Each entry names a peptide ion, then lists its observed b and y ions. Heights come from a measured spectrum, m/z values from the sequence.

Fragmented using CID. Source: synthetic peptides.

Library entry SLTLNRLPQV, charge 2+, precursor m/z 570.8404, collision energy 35
201.123 2.0 "b2+"
246.145 2.0 "y2+"
302.171 3.0 "b3+"
343.198 64.0 "y3+"
399.745 1.0 "b7++"
415.255 2.0 "b4+"
448.272 5.0 "b8++"
456.282 11.0 "y4+"
470.782 22.0 "y8++"
512.301 68.0 "b9++"
527.324 3.0 "y9++"
529.298 2.0 "b5+"
612.383 5.0 "y5+"
685.399 9.0 "b6+"
726.426 14.0 "y6+"
798.483 100.0 "b7+"
839.510 6.0 "y7+"
895.536 2.0 "b8+"
940.557 7.0 "y8+"
1023.595 2.0 "b9+"

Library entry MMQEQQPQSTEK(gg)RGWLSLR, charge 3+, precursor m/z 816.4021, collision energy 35
263.088 2.0 "b2+"
375.235 3.0 "y3+"
391.147 6.0 "b3+"
444.264 2.0 "y7++"
488.319 2.0 "y4+"
520.189 7.0 "b4+"
565.333 7.0 "y8++"
629.854 8.0 "y9++"
648.248 7.0 "b5+"
674.398 2.0 "y5+"
680.378 6.0 "y10++"
723.894 41.0 "y11++"
731.420 4.0 "y6+"
776.307 17.0 "b6+"
780.843 2.0 "b12++"
787.924 6.0 "y12++"
836.450 100.0 "y13++"
858.893 2.0 "b13++"
873.359 1.0 "b7+"
887.521 2.0 "y7+"
900.479 27.0 "y14++"
964.508 22.0 "y15++"
980.444 2.0 "b15++"
1001.418 2.0 "b8+"
1029.030 24.0 "y16++"
1036.986 2.0 "b16++"
1088.450 1.0 "b9+"
1093.059 18.0 "y17++"
1129.659 2.0 "y8+"
1137.044 1.0 "b18++"
1158.579 8.0 "y18++"

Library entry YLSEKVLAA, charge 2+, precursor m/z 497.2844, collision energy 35
161.092 5.0 "y2+"
274.176 2.0 "y3+"
277.155 43.0 "b2+"
364.187 4.0 "b3+"
415.753 1.0 "y8++"
417.242 3.0 "b7++"
452.761 25.0 "b8++"
621.324 2.0 "b5+"
630.382 4.0 "y6+"
717.414 100.0 "y7+"
720.393 5.0 "b6+"
830.498 1.0 "y8+"
833.477 21.0 "b7+"
904.514 8.0 "b8+"

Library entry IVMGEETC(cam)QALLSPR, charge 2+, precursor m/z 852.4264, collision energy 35
272.172 13.0 "y2+"
359.204 83.0 "y3+"
401.222 3.0 "b4+"
472.288 26.0 "y4+"
530.264 4.0 "b5+"
585.372 27.0 "y5+"
656.409 15.0 "y6+"
659.307 7.0 "b6+"
680.830 3.0 "y12++"
746.350 45.0 "y13++"
760.355 6.0 "b7+"
784.468 10.0 "y7+"
795.884 3.0 "y14++"
920.385 4.0 "b8+"
944.498 16.0 "y8+"
1045.546 16.0 "y9+"
1048.444 10.0 "b9+"
1119.481 20.0 "b10+"
1174.589 14.0 "y10+"
1232.565 29.0 "b11+"
1303.631 3.0 "y11+"
1345.649 100.0 "b12+"
1360.653 9.0 "y12+"
1432.681 18.0 "b13+"
1491.693 5.0 "y13+"

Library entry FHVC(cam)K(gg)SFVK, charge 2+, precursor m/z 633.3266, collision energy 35
240.644 3.0 "y4++"
246.181 5.0 "y2+"
272.620 2.0 "b4++"
285.135 76.0 "b2+"
384.203 41.0 "b3+"
393.250 6.0 "y3+"
437.205 3.0 "b6++"
480.282 13.0 "y4+"
491.263 2.0 "y7++"
510.740 6.0 "b7++"
544.234 14.0 "b4+"
560.274 73.0 "b8++"
722.420 12.0 "y5+"
786.372 9.0 "b5+"
873.404 5.0 "b6+"
882.450 66.0 "y6+"
981.519 100.0 "y7+"
1020.472 3.0 "b7+"
1118.578 4.0 "y8+"
1119.540 37.0 "b8+"